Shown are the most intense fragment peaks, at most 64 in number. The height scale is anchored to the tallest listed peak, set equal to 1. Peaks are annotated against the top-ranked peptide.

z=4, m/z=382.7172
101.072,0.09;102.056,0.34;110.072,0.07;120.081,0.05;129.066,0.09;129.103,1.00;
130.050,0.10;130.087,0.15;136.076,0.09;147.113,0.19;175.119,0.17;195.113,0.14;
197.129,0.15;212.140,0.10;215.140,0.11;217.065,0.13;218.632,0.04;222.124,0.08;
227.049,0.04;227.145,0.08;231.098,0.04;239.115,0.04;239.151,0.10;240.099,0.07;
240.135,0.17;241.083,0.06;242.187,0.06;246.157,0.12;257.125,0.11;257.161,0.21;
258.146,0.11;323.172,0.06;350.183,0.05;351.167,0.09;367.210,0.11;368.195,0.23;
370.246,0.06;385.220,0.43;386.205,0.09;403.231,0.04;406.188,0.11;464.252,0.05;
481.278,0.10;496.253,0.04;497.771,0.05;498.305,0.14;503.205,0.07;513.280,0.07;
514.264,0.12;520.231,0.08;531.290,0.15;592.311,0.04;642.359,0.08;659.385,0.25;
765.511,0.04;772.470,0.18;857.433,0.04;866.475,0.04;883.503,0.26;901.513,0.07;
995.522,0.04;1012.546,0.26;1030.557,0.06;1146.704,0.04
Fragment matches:
147.11 y1
403.23 y3
531.29 y4
659.39 y5
772.47 y6
901.51 y7
1030.56 y8
257.16 b2
385.22 b3
498.31 b4
129.10 y1-H2O
130.09 y1-NH3
258.15 y2-NH3
386.21 y3-NH3
513.28 y4-H2O
514.26 y4-NH3
642.36 y5-NH3
883.50 y7-H2O
1012.55 y8-H2O
239.15 b2-H2O
240.14 b2-NH3
367.21 b3-H2O
368.20 b3-NH3
481.28 b4-NH3
242.19 int. LK
257.13 int. QQ
370.25 int. LKQ
101.07 Q immonium
102.06 E immonium
First choice: KQQLEELKQQQK, 0.99
Calculated mass: 1526.8417 Da
Intensity explained: 67%
Bond coverage: 9 of 11
Protein's organism: Mus musculus
Order not shown by the fragments: K1-Q2

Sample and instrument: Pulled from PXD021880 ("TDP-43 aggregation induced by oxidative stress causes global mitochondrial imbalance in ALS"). The sample was taken from Mus musculus. Digestion was done with trypsin. Acquisition instrument: Q Exactive HF. Note that fragments of known charge are reported as if singly charged.